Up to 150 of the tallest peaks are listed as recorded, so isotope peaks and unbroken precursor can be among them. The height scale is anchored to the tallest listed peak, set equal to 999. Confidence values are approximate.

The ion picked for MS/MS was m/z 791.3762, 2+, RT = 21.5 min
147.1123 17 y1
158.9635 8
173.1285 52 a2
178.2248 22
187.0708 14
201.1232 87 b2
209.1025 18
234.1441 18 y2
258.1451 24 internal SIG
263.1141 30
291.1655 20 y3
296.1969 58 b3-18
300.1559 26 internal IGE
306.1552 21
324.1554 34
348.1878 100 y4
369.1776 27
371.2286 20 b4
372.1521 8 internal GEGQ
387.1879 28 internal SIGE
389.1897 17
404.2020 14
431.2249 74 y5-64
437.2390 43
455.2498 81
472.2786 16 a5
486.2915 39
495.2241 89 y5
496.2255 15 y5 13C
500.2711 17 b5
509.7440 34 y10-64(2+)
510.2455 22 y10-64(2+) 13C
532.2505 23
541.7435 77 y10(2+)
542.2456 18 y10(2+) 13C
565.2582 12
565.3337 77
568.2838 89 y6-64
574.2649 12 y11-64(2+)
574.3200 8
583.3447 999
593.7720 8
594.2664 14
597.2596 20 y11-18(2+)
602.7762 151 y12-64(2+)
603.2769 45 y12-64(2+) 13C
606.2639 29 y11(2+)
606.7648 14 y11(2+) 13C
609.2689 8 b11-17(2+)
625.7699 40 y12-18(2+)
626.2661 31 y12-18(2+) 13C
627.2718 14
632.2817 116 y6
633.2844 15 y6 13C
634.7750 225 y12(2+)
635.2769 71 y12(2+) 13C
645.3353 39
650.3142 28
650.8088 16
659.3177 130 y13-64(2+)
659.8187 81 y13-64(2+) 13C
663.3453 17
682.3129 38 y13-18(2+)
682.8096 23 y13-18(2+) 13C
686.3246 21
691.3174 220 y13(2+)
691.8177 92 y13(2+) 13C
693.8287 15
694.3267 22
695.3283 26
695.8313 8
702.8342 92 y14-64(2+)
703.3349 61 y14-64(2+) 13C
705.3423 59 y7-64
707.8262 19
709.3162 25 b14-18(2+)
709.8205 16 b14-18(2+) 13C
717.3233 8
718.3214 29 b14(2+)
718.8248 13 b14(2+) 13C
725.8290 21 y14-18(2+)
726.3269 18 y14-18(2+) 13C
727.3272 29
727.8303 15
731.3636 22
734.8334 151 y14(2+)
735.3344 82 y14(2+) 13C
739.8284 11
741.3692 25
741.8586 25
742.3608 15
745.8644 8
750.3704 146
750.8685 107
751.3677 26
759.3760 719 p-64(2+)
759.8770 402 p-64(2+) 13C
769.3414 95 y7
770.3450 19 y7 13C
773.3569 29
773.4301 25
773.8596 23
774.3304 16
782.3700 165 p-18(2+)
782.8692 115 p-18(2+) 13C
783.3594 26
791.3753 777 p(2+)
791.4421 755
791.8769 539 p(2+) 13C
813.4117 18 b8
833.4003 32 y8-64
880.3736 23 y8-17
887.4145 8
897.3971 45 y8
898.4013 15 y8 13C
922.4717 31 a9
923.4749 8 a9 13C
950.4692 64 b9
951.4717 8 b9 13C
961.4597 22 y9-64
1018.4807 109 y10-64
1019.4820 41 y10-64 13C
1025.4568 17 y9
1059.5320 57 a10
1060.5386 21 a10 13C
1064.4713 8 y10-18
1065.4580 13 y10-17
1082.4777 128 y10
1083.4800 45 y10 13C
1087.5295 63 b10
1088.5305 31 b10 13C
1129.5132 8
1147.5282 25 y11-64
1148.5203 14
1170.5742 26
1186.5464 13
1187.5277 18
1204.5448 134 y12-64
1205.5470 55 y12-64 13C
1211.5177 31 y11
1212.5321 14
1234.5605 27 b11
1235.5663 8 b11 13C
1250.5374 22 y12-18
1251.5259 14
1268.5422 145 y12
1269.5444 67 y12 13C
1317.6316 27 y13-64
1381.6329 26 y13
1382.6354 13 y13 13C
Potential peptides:
#1 LSIGEGQQHHM[+15.9949]GGSK | high
Formula: C64H104N22O23S
Theoretical neutral mass: 1580.7365 Da
Mass error: +0.8 ppm
Backbone bonds with an ion: 14 of 14
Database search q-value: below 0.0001
Observed mass: 1580.738 Da
Residues whose order the peaks leave open: none

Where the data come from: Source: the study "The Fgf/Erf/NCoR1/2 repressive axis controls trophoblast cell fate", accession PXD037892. Sample origin: Mus musculus. Enzyme used for proteolysis: trypsin. Ions fragmented via HCD.